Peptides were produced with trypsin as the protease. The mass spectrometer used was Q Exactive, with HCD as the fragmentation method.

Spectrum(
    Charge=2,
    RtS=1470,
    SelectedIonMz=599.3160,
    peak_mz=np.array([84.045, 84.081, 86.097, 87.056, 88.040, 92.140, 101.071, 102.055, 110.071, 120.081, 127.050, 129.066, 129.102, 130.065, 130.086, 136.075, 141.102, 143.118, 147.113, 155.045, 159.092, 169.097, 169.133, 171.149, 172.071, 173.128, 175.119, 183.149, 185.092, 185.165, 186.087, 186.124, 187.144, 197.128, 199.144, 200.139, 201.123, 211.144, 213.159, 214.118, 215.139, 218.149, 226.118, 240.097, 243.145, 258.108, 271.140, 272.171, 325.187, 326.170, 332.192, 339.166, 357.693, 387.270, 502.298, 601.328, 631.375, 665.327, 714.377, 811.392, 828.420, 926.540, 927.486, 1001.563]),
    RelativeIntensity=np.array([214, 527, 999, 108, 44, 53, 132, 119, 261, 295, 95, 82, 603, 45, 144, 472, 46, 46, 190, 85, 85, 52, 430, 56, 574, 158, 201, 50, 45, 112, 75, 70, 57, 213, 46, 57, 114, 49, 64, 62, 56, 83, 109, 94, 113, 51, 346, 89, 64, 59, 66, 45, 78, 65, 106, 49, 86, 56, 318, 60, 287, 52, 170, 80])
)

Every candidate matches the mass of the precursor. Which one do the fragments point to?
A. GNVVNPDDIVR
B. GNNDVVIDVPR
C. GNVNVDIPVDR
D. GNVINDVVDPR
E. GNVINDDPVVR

A, GNVVNPDDIVR. b and y ions that find a matching peak: 9 for A, 3 for B, 6 for C, 5 for D and 4 for E.

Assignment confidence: firm
Peak annotations:
86.097	L/I immonium
87.056	N immonium
88.040	D immonium
155.045	b2-NH3
172.071	b2
175.119	y1
243.145	a3
271.140	b3
357.693	y6++
387.270	y3
502.298	y4
714.377	y6
811.392	y7-NH3
828.420	y7
927.486	y8